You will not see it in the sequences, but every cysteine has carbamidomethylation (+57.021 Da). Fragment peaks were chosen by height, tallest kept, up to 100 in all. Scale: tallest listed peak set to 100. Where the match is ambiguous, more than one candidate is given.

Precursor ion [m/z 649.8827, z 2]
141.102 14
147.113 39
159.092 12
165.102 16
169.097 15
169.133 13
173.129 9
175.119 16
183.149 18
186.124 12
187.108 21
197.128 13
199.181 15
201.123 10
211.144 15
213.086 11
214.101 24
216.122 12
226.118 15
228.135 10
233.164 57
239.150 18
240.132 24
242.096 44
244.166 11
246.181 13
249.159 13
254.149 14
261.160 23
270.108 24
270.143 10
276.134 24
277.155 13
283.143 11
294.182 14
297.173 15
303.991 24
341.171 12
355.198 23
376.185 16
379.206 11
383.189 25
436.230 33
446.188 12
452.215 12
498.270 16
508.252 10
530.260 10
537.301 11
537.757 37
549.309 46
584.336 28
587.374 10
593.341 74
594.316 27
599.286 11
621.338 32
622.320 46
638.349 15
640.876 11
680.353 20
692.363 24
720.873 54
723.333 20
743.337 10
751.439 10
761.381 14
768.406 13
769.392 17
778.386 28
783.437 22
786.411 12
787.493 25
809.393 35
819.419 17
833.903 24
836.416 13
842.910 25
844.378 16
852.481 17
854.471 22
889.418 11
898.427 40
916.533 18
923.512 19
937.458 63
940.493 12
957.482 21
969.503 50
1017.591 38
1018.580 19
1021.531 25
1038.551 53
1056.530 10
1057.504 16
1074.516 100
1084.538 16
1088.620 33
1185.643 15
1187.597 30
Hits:
1. LPATESIVEIVK | near certain
PTMs: none; Chemical formula: C59H103N13O19; Theoretical neutral mass: 1297.7493 Da; Precursor mass error: +1.2 ppm; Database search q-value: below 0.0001; Observed mass: 1297.751 Da; Stretches of unproven order: S6-I7, V8-E9
Labelled peaks: y1 = 147.11, a2 = 183.15, b2 = 211.14, y2 = 246.18, y11-H2O^2+ = 584.34, y5 = 587.37, y11^2+ = 593.34, precursor-H2O^2+ = 640.88, y7 = 787.49, y8 = 916.53, b9 = 940.49, y9 = 1017.59, y10 = 1088.62
Likely also present: QKPDGIFQEDGPVIHQEMIGGFR [z=4] - y1 = 175.12, y3 = 379.21, y4 = 436.23, y6 = 680.35, b7 = 786.41, y7 = 809.39, y8 = 937.46, y9 = 1074.52, y10 = 1187.60

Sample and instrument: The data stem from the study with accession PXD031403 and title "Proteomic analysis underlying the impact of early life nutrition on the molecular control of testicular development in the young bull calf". Material from Bos taurus was analysed. Conditions of this sample: material: testes parenchyma. The digestion used trypsin. How were the spectra acquired? On Q Exactive, using HCD.